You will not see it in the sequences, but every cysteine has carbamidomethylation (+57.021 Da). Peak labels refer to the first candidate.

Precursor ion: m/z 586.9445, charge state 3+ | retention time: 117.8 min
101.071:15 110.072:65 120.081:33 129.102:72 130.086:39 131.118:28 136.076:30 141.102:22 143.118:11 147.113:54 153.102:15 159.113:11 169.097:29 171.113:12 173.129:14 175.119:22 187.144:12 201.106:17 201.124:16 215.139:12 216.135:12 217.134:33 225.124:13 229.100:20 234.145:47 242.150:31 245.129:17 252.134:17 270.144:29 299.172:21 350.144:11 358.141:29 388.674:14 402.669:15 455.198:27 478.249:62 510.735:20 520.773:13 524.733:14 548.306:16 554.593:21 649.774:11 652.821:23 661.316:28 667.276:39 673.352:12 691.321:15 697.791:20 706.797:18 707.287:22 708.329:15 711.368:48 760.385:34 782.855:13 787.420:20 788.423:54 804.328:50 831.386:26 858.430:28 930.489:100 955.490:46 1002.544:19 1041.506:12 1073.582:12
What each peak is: 147.113 y(1) +K | 234.145 y(2) +S | 548.306 y(5) +SNI | 711.368 y(6) +Y | 858.430 y(7) +F | 955.490 y(8) +P | 478.249 y(8)^2+ | 652.821 y(11)^2+ +PDH | 782.855 y(13)^2+ +ME | 831.386 y(14)^2+ +P | 554.593 y(14)^3+ | 455.198 b(4) | 667.276 b(6) +PD | 804.328 b(7) +H | 402.669 b(7)^2+ | 524.733 b(9)^2+ +PF | 649.774 b(11)^2+ +YS | 706.797 b(12)^2+ +N | 129.102 y(1)-18 | 130.086 y(1)-17 | 216.135 y(2)-18 | 708.329 y(12)-18^2+ | 697.791 b(12)-18^2+ | 173.129 int. IS-28 | 201.106 int. PM-28 | 201.124 int. IS | 217.134 int. PF-28 | 229.100 int. PM | 245.129 int. PF | 350.144 int. PDH | 358.141 int. PME | 707.287 int. PMEPDH | 110.072 H immonium | 120.081 F immonium | 136.076 Y immonium
Peptide: PPMEPDHPFYSNISK
Conf.: 99%
Also possible: nothing close
Modifications: none
Bond coverage: 12 of 14
Observed mass: 1757.812 Da

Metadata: Source organism: Homo sapiens. Single-run proteomic profiling of ovarian cancer cell lines, immortalized ovarian surface epithelial cells, primary fallopian tube epithelial cells and high-grade serous ovarian tumours. Cell lines fall into epithelial, clear cell and mesenchymal proteome groups, compared with tumour tissue. Experimental condition: material: cell line; strain: IOSE7675. The fragments were produced by HCD.